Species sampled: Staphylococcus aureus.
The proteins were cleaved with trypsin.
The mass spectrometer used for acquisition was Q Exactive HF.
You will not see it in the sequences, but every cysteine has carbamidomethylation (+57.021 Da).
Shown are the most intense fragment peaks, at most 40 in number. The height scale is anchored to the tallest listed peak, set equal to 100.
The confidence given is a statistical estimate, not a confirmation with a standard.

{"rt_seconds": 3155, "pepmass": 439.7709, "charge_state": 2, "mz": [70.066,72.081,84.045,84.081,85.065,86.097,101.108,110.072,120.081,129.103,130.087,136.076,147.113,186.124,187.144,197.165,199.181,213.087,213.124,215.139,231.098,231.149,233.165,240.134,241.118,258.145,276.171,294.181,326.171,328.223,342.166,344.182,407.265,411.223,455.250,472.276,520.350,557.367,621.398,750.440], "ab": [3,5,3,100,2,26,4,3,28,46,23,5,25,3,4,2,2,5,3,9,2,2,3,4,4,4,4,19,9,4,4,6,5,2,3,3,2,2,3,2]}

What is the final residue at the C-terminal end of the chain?
Lysine, symbol K.

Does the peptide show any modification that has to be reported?
None.

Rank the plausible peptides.
TKEILFK
Estimated confidence: 95%
Lower-ranked matches: TKELLFK (5%)

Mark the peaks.
147.113 (y1), 294.181 (y2), 407.265 (y3), 520.350 (y4), 472.276 (b4), 129.103 (y1-H2O), 130.087 (y1-NH3), 276.171 (y2-H2O), 213.124 (b2-NH3), 342.166 (b3-NH3), 455.250 (b4-NH3), 84.045 (E-H2O immonium), 84.081 (K-NH3 immonium), 86.097 (L/I immonium), 101.108 (K immonium), 120.081 (F immonium)

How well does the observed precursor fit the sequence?
Calculated m/z 439.7709 implies an error of -0.1 ppm.